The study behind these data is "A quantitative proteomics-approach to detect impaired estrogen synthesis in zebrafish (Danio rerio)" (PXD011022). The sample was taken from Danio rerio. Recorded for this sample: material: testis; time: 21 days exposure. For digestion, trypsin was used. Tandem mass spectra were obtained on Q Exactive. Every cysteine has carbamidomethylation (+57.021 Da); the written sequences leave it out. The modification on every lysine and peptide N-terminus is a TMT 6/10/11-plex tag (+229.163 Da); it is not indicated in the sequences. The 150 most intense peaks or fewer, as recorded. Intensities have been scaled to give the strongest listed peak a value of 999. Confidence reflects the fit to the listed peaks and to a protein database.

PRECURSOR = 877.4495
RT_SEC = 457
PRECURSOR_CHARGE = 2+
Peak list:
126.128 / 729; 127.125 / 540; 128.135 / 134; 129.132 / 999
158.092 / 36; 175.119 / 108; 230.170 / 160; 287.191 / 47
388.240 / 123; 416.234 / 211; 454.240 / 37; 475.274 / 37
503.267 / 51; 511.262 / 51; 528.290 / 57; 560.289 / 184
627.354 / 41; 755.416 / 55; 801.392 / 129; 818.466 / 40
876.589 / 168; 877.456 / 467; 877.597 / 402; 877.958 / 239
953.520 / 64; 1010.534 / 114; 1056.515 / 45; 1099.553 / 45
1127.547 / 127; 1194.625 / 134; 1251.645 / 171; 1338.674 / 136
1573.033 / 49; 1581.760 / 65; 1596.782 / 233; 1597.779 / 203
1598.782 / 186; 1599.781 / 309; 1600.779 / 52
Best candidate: GESGPSGPTGAVGPAGAR 99%
Formula: C70[13C]4H121N22[15N]O26 | Theoretical neutral mass: 1752.8958 Da | Error: -6.4 ppm | Share of listed intensity explained: 76% | Cleavages seen: 11 of 17 | Source protein: Collagen alpha-2(I) chain isoform X1 (col1a2, Q6IQX2) | Residues: 969-986 | Species: Danio rerio | Stretches of unproven order: P5-S6, P8-T9, G13-A17
Identified fragments: reporter 129.132, reporter 126.128, reporter 127.125, precursor(2+) 877.456, precursor(2+)+i 877.958, b2 416.234, b4 560.289, y15 1251.645, cleaved tag 230.170, y16 1338.674, reporter 128.135, y14 1194.625, b7 801.392, b11 1127.547, a2 388.240, y12 1010.534, y1 175.119, y11 953.520, y6 528.290, y9 755.416, b3 503.267, y6-17 511.262, b1 287.191, a11 1099.553, b10 1056.515, y7 627.354, a3 475.274, y5-17 454.240, y1-17 158.092